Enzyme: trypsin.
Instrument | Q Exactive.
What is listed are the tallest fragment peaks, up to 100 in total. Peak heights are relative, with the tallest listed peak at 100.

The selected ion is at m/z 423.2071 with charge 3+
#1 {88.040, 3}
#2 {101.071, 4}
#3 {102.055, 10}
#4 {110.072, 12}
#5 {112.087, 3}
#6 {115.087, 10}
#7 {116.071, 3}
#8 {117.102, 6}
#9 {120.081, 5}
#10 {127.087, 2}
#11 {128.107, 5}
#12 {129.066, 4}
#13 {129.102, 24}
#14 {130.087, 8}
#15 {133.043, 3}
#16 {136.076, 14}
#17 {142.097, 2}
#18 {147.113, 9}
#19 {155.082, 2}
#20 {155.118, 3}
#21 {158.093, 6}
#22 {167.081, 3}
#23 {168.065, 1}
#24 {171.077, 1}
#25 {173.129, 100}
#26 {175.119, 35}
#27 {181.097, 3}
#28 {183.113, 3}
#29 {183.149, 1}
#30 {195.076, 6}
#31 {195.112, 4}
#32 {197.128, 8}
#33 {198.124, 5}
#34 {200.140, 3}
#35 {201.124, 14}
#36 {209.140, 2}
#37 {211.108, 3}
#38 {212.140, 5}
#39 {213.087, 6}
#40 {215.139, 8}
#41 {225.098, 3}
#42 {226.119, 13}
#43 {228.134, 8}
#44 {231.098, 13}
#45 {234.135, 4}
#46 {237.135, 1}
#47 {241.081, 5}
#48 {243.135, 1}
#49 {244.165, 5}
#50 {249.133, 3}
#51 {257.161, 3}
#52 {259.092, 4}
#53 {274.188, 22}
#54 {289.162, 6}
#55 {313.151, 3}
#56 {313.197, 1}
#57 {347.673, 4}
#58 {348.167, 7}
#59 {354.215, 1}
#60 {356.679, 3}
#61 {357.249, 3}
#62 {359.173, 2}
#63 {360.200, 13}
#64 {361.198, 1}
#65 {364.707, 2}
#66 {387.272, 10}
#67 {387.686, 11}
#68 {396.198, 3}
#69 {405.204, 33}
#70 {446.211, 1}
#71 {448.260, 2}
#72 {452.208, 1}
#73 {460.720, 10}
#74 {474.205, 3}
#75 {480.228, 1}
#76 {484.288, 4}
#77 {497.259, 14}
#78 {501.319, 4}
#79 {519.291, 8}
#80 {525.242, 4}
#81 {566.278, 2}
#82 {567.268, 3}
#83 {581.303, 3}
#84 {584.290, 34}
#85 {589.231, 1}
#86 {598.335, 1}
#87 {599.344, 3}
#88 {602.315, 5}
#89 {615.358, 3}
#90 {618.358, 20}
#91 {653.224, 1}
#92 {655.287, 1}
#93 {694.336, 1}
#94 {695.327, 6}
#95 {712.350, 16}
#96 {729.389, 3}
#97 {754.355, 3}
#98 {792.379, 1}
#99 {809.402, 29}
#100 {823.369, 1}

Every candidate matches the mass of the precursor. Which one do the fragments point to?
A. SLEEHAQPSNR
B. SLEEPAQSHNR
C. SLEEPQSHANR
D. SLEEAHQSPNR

SLEEPQSHANR, listed as C.

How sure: high
Assignments:
101.071	imm Q
102.055	imm E
110.072	imm H
112.087	imm R-NH3
158.093	y1-NH3
173.129	a2
175.119	y1
183.113	b2-H2O
198.124	internal PQ-CO
201.124	b2
215.139	internal LE-CO
225.098	internal SH
226.119	internal PQ
231.098	internal EE-CO
241.081	internal EE-H2O
243.135	internal LE
249.133	y4^2+
259.092	internal EE
289.162	y2
313.151	internal PQS
347.673	y6-H2O^2+
348.167	y6-NH3^2+
356.679	y6^2+
360.200	y3
396.198	y7-H2O^2+
405.204	y7^2+
460.720	y8-H2O^2+
480.228	y4-NH3
497.259	y4
525.242	y9-H2O^2+
566.278	y5-H2O
567.268	y5-NH3
584.290	y5
694.336	y6-H2O
695.327	y6-NH3
712.350	y6
792.379	y7-NH3
809.402	y7